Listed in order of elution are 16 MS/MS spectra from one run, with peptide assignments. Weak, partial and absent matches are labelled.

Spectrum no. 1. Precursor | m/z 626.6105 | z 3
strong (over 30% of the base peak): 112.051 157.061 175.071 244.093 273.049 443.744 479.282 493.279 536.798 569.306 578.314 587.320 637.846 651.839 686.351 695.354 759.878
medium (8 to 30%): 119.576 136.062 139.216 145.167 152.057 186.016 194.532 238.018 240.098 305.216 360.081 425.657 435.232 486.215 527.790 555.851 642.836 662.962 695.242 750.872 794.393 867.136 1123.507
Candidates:
1) [+304.2071]-RGGHSSVSTESES[+79.9663]SS 55%
2) [+304.2071]-RGGHSSVSTESESS[+79.9663]S 20%
3) [+304.2071]-RGGHSSVSTESESSS[+79.9663] 15%
4) [+304.2071]-RGGHSSVSTES[+79.9663]ESSS 10%
Taxon: Homo sapiens
Peak annotations (first sequence):
* 360.081 = y3
* 443.744 = b6^2
* 493.279 = b7^2
* 536.798 = b8^2
* 587.320 = b9^2
* 651.839 = b10^2
* 695.354 = b11^2
* 759.878 = b12^2
* 175.071 = y2-18
* 435.232 = b6-17^2
* 527.790 = b8-18^2
* 578.314 = b9-18^2
* 642.836 = b10-18^2
* 686.351 = b11-18^2
* 750.872 = b12-18^2
* 794.393 = b13-98^2
* 305.216 = cleaved tag

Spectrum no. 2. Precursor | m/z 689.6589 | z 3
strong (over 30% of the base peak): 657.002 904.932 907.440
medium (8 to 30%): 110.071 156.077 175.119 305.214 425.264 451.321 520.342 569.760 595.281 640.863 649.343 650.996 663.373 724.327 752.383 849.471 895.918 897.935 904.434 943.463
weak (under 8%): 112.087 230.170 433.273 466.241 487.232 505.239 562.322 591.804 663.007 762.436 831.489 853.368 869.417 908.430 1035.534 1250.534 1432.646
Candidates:
1) [+304.2071]-QTDTS[+79.9663]DGESVTHHIR 55%
2) [+304.2071]-QTDT[+79.9663]SDGESVTHHIR 30%
Taxon: Homo sapiens
Peak annotations (first sequence):
* 175.119 = y1
* 425.264 = y3
* 562.322 = y4
* 663.373 = y5
* 762.436 = y6
* 849.471 = y7
* 1035.534 = y9
* 433.273 = b1
* 649.343 = b3
* 897.935 = b14-98^2
* 657.002 = precursor-98^3
* 110.071 = imm. H
* 112.087 = imm. R-17
* 305.214 = cleaved tag

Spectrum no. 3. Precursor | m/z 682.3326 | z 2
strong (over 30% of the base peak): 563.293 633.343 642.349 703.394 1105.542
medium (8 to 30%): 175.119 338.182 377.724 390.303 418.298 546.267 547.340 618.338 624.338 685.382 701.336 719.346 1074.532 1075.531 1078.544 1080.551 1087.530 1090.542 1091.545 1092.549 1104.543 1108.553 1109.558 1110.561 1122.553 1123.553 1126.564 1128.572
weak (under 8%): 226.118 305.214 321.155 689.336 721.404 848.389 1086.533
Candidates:
1) [+304.2071]-IESS[+79.9663]PQYR 95%
Taxon: Homo sapiens
Peak annotations:
* 175.119 = y1
* 338.182 = y2
* 563.293 = y4
* 418.298 = b1
* 547.340 = b2
* 321.155 = y2-17
* 546.267 = y4-17
* 719.346 = y6-98
* 848.389 = y7-98
* 703.394 = b4-98
* 390.303 = a1
* 633.343 = precursor-98^2
* 226.118 = internal-PQ
* 305.214 = cleaved tag

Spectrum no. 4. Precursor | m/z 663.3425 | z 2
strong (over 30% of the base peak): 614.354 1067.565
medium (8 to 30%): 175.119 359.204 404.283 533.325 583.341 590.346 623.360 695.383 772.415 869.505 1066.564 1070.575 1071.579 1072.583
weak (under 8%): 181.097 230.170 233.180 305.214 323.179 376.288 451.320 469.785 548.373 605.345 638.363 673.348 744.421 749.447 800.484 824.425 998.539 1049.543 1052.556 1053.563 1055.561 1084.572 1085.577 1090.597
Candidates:
1) [+304.2071]-VEGPLS[+79.9663]PSR 99%
Taxon: Homo sapiens
Peak annotations:
* 175.119 = y1
* 359.204 = y3
* 404.283 = b1
* 533.325 = b2
* 590.346 = b3
* 800.484 = b5
* 638.363 = y6-98
* 695.383 = y7-98
* 824.425 = y8-98
* 869.505 = b6-98
* 376.288 = a1
* 614.354 = precursor-98^2
* 305.214 = cleaved tag

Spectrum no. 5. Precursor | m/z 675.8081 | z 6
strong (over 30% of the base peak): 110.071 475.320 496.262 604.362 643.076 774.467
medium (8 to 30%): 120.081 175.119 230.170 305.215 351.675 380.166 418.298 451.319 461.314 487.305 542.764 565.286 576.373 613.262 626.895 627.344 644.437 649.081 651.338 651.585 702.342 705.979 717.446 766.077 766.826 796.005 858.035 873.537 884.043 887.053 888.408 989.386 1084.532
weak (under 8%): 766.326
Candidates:
1) [+304.2071]-LGELGVQGGHQADGPDHDSDRGC[+57.0215]GFPVGEHS[+79.9663]PHSR isolated at M+1 85%
Taxon: Homo sapiens
Peak annotations:
* 175.119 = y1
* 496.262 = y4
* 418.298 = b1
* 475.320 = b2
* 604.362 = b3
* 717.446 = b4
* 774.467 = b5
* 873.537 = b6
* 888.408 = b23^3
* 565.286 = y5-98
* 702.342 = y6-98
* 351.675 = y6-98^2
* 1084.532 = y10-98
* 542.764 = y10-98^2
* 576.373 = a3
* 380.166 = internal-QGGH
* 110.071 = imm. H
* 120.081 = imm. F
* 305.215 = cleaved tag

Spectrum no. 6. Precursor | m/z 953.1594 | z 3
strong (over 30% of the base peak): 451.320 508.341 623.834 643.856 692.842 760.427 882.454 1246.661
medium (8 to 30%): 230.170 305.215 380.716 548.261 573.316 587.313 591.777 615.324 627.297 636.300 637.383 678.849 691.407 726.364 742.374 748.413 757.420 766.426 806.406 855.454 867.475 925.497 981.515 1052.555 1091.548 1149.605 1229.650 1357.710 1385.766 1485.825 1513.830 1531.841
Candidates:
1) [+304.2071]-RTES[+79.9663]PSASALVQPPANTEEGK[+304.2071] 98%
Taxon: Homo sapiens
Peak annotations:
* 451.320 = y1
* 508.341 = y2
* 637.383 = y3
* 766.426 = y4
* 867.475 = y5
* 981.515 = y6
* 1052.555 = y7
* 1149.605 = y8
* 1246.661 = y9
* 623.834 = y9^2
* 691.407 = b3
* 636.300 = b9^2
* 692.842 = b10^2
* 742.374 = b11^2
* 806.406 = b12^2
* 748.413 = y4-18
* 615.324 = y9-17^2
* 760.427 = b4-98
* 380.716 = b4-98^2
* 548.261 = b7-18^2
* 591.777 = b8-18^2
* 587.313 = b9-98^2
* 627.297 = b9-18^2
* 643.856 = b10-98^2
* 1385.766 = b11-98
* 1513.830 = b12-98
* 757.420 = b12-98^2
* 305.215 = cleaved tag

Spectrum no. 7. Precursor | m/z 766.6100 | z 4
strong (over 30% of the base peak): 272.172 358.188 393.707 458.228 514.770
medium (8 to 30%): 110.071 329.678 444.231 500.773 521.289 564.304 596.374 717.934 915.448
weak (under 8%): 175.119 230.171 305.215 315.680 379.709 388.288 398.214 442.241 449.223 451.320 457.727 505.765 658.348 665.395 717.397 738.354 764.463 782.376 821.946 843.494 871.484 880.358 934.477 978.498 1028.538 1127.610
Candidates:
1) [+304.2071]-TDHGAEIVYK[+304.2071]S[+79.9663]PVVS[+79.9663]GDTS[+79.9663]PR 80%
2) [+304.2071]-TDHGAEIVYK[+304.2071]S[+79.9663]PVVS[+79.9663]GDT[+79.9663]SPR 10%
Taxon: Homo sapiens
Peak annotations (first sequence):
* 175.119 = y1
* 272.172 = y2
* 521.289 = b2
* 658.348 = b3
* 329.678 = b3^2
* 358.188 = b4^2
* 393.707 = b5^2
* 915.448 = b6
* 458.228 = b6^2
* 1028.538 = b7
* 514.770 = b7^2
* 1127.610 = b8
* 564.304 = b8^2
* 442.241 = y4-98
* 880.358 = y8-98
* 449.223 = b6-18^2
* 505.765 = b7-18^2
* 596.374 = internal-YK[+304.2071]
* 110.071 = imm. H
* 305.215 = cleaved tag

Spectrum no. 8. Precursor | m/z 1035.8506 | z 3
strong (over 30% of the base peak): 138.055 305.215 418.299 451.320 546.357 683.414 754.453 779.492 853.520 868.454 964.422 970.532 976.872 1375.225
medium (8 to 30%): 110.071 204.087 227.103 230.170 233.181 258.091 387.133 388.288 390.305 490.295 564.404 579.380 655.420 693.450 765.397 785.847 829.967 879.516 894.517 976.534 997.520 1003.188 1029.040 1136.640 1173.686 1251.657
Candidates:
1) [+304.2071]-LQHAVPADDGTTRS[+79.9663]PS[+79.9663]IDSIQK[+304.2071] isolated at M+1 95%
Taxon: Homo sapiens
Peak annotations:
* 451.320 = y1
* 579.380 = y2
* 779.492 = y4
* 894.517 = y5
* 418.299 = b1
* 546.357 = b2
* 683.414 = b3
* 754.453 = b4
* 853.520 = b5
* 1136.640 = b8
* 1251.657 = b9
* 1173.686 = y8-98
* 868.454 = b14-98^2
* 390.305 = a1
* 655.420 = a3
* 110.071 = imm. H
* 305.215 = cleaved tag

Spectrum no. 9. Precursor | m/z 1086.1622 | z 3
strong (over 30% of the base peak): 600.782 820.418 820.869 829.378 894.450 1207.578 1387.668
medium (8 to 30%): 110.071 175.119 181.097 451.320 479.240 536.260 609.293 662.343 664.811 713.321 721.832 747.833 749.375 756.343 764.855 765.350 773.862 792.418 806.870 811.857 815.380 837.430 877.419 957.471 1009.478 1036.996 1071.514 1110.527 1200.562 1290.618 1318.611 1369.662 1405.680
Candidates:
1) [+304.2071]-ENNSAHNEQNSQIPT[+79.9663]PTDGPSFTVMR isolated at M+1 98%
Taxon: Homo sapiens
Peak annotations:
* 175.119 = y1
* 837.430 = y7
* 894.450 = y8
* 1009.478 = y9
* 1110.527 = y10
* 1207.578 = y11
* 662.343 = b3
* 749.375 = b4
* 820.418 = b5
* 957.471 = b6
* 479.240 = b6^2
* 1071.514 = b7
* 536.260 = b7^2
* 1200.562 = b8
* 600.782 = b8^2
* 664.811 = b9^2
* 721.832 = b10^2
* 765.350 = b11^2
* 829.378 = b12^2
* 877.419 = y8-17
* 1290.618 = y12-98
* 1387.668 = y13-98
* 713.321 = b10-17^2
* 756.343 = b11-18^2
* 820.869 = b12-17^2
* 792.418 = a5
* 110.071 = imm. H

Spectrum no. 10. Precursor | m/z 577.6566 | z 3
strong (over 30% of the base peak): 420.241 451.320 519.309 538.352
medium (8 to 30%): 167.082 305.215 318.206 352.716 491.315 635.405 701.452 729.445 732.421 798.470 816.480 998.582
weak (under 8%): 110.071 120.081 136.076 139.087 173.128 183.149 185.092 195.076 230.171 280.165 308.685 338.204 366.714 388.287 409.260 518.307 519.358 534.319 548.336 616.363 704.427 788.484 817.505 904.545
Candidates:
1) [+304.2071]-DVPLSLS[+79.9663]PSK[+304.2071] 99%
Taxon: Homo sapiens
Peak annotations:
* 451.320 = y1
* 538.352 = y2
* 635.405 = y3
* 318.206 = y3^2
* 420.241 = b1
* 519.309 = b2
* 616.363 = b3
* 729.445 = b4
* 816.480 = b5
* 704.427 = y4-98
* 352.716 = y4-98^2
* 817.505 = y5-98
* 409.260 = y5-98^2
* 904.545 = y6-98
* 798.470 = b5-18
* 998.582 = b7-98
* 491.315 = a2
* 701.452 = a4
* 788.484 = a5
* 167.082 = internal-PS-18
* 185.092 = internal-PS
* 305.215 = cleaved tag

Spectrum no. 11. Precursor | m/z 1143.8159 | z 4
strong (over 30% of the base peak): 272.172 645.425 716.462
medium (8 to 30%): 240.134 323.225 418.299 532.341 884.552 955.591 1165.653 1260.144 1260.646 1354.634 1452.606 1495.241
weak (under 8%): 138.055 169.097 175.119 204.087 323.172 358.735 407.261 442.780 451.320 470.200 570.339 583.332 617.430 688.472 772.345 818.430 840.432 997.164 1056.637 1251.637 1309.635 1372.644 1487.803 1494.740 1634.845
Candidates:
1) [+304.2071]-VQLAPAAAMDEVTFRS[+79.9663]DTVLSDVHLYT[+79.9663]PNHRHLM[+15.9949]VR isolated at M+2 10%
2) [+304.2071]-VQLAPAAAMDEVTFRSDTVLS[+79.9663]DVHLYT[+79.9663]PNHRHLM[+15.9949]VR isolated at M+2 10%
3) [+304.2071]-VQLAPAAAMDEVTFRS[+79.9663]DTVLS[+79.9663]DVHLYTPNHRHLM[+15.9949]VR isolated at M+2 5%
Peak annotations (first sequence):
* 175.119 = y1
* 532.341 = b2
* 645.425 = b3
* 716.462 = b4
* 884.552 = b6
* 955.591 = b7
* 617.430 = a3
* 688.472 = a4
* 169.097 = internal-AP
* 240.134 = internal-APA

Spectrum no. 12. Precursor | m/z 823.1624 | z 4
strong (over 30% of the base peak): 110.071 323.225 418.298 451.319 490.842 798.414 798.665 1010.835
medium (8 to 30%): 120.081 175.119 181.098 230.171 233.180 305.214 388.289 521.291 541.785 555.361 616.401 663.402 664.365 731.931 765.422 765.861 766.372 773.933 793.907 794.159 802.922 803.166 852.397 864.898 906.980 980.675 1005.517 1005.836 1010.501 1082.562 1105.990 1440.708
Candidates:
1) [+304.2071]-LMDRFDFGEDS[+79.9663]EHSEEPK[+304.2071]K[+304.2071] isolated at M+1 90%
Taxon: Homo sapiens
Peak annotations:
* 451.319 = y1
* 980.675 = y3
* 490.842 = y3^2
* 555.361 = y4^2
* 663.402 = y6^2
* 731.931 = y7^2
* 418.298 = b1
* 664.365 = b3
* 1082.562 = b6
* 541.785 = b6^2
* 765.861 = b10^2
* 864.898 = b12-98^2
* 1105.990 = b16-98^2
* 798.414 = precursor-98^4
* 110.071 = imm. H
* 120.081 = imm. F
* 305.214 = cleaved tag
* 798.665 = precursor-98^4 isotope

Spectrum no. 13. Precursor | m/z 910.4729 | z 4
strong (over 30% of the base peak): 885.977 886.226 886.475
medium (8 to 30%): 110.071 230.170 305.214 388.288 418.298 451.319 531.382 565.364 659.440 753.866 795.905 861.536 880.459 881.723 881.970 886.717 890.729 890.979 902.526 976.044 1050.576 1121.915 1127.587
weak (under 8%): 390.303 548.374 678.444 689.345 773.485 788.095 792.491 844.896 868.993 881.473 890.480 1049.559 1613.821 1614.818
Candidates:
1) [+304.2071]-ILQNEPLPERLEVN[+0.9840]GRES[+79.9663]EEENLNK[+304.2071] 90%
Taxon: Homo sapiens
Peak annotations:
* 451.319 = y1
* 565.364 = y2
* 678.444 = y3
* 792.491 = y4
* 1050.576 = y6
* 844.896 = y11^2
* 418.298 = b1
* 531.382 = b2
* 659.440 = b3
* 773.485 = b4
* 902.526 = b5
* 868.993 = b12^2
* 976.044 = b14^2
* 689.345 = y9-98^2
* 795.905 = y11-98^2
* 390.303 = a1
* 885.977 = precursor-98^4
* 305.214 = cleaved tag
* 886.226 = precursor-98^4 isotope
* 886.475 = precursor-98^4 2nd isotope

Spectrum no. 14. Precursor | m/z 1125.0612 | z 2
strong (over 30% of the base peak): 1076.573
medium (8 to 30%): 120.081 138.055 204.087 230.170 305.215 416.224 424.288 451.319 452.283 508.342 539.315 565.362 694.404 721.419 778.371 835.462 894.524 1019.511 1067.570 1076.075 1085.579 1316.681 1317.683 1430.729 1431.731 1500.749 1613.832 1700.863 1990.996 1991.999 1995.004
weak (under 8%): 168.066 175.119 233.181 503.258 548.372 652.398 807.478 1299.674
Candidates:
1) [+304.2071]-FSLS[+79.9663]NPSLSTTNLSGPSR 99%
Taxon: Homo sapiens
Peak annotations:
* 175.119 = y1
* 416.224 = y4
* 503.258 = y5
* 1019.511 = y10
* 1316.681 = y13
* 1430.729 = y14
* 452.283 = b1
* 539.315 = b2
* 652.398 = b3
* 721.419 = b4-98
* 835.462 = b5-98
* 424.288 = a1
* 1076.075 = precursor-98^2
* 120.081 = imm. F
* 305.215 = cleaved tag
* 1317.683 = y13 isotope
* 1431.731 = y14 isotope

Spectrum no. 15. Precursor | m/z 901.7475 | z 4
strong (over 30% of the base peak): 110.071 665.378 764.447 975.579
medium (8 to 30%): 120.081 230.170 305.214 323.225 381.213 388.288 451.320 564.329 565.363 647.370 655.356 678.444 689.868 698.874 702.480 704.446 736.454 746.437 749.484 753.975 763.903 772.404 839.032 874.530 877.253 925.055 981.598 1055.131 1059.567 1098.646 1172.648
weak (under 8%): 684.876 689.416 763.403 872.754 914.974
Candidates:
1) [+304.2071]-TGTTVPES[+79.9663]IHSFIGDGLVK[+304.2071]PEALNK[+304.2071] isolated at M+1 98%
Taxon: Homo sapiens
Peak annotations:
* 451.320 = y1
* 565.363 = y2
* 678.444 = y3
* 749.484 = y4
* 975.579 = y6
* 704.446 = y7^2
* 753.975 = y8^2
* 839.032 = y10^2
* 925.055 = y12^2
* 981.598 = y13^2
* 1055.131 = y14^2
* 1098.646 = y15^2
* 564.329 = b3
* 665.378 = b4
* 764.447 = b5
* 647.370 = b4-18
* 746.437 = b5-18
* 1059.567 = b8-98
* 1172.648 = b9-98
* 655.356 = b10-98^2
* 698.874 = b11-98^2
* 772.404 = b12-98^2
* 914.974 = b15-98^2
* 736.454 = a5
* 702.480 = internal-GLVK[+304.2071]
* 110.071 = imm. H
* 120.081 = imm. F
* 305.214 = cleaved tag

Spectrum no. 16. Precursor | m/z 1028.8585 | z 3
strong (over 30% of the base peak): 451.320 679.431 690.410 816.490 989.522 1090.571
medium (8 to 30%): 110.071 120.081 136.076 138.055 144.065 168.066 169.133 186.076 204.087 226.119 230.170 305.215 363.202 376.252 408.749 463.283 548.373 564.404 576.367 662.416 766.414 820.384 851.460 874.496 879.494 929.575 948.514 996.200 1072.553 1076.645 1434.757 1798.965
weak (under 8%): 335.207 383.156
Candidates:
1) [+304.2071]-ASLNPSDTPPS[+79.9663]VVNEDFLHDLK[+304.2071] isolated at M+1 99%
Taxon: Homo sapiens
Peak annotations:
* 451.320 = y1
* 564.404 = y2
* 679.431 = y3
* 816.490 = y4
* 408.749 = y4^2
* 929.575 = y5
* 1076.645 = y6
* 1434.757 = y9
* 376.252 = b1
* 463.283 = b2
* 576.367 = b3
* 690.410 = b4
* 874.496 = b6
* 989.522 = b7
* 1090.571 = b8
* 851.460 = y12-98^2
* 1798.965 = y13-98
* 948.514 = y14-98^2
* 1072.553 = b8-18
* 548.373 = a3
* 662.416 = a4
* 110.071 = imm. H
* 120.081 = imm. F
* 305.215 = cleaved tag

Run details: Organism(s): Homo sapiens. Conditions of this sample: strain: HEC-50B; material: cells; time: 12 days culture; extract: phosphopeptides (Fe-NTA enrichment); mixed conditions: wild type and MAPK14 knockout, 2D monolayer and 3D spheroid; fraction: 1. Cleaved with trypsin. Acquisition: HCD on Orbitrap Exploris 480.